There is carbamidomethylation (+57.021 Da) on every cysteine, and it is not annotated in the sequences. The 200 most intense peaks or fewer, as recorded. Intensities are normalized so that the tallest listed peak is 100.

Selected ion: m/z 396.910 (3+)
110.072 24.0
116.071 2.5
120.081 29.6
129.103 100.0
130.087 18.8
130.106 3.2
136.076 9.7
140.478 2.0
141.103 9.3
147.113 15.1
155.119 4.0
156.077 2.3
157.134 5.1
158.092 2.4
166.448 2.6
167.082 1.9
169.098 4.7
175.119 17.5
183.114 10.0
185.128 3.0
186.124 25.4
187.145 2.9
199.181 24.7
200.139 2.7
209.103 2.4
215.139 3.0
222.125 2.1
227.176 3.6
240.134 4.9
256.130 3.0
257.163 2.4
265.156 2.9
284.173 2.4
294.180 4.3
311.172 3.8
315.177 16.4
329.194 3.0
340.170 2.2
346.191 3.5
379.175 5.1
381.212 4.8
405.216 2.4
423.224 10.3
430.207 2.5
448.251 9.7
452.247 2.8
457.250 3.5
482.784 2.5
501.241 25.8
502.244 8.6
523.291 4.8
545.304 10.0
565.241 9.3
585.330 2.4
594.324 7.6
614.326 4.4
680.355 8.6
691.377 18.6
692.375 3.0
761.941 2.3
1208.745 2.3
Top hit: KALGKPAAASFK
Assignment confidence: 0.99
Matched intensity: 44%; Species: Neurospora crassa; Precursor neutral mass: 1187.708 Da; Order not fixed by the main ion series: K1-A2, L3-K5
Marked peaks: 120.081 (imm. F), 129.103 (y1-H2O), 130.087 (y1-NH3), 130.106 (y1-H2O isotope), 147.113 (y1), 183.114 (b2-NH3), 200.139 (b2), 240.134 (PAA internal), 294.180 (y2), 311.172 (PAAA internal), 346.191 (y7(2+)), 381.212 (y3), 452.247 (y4), 523.291 (y5), 594.324 (y6), 691.377 (y7), 692.375 (y7 isotope)

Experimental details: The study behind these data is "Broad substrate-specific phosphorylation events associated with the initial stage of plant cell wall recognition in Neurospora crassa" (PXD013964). The biological source of the sample is Neurospora crassa. Conditions of this sample: strain: FGSC 2489; genotype: wild type; medium: Vogel's salts, pre-grown on 2% sucrose; treatment: D-galacturonic acid + L-rhamnose; dose: 1 mM each; time: 2 minute. The digesting enzyme was trypsin. Measurements were performed with Q Exactive as the instrument.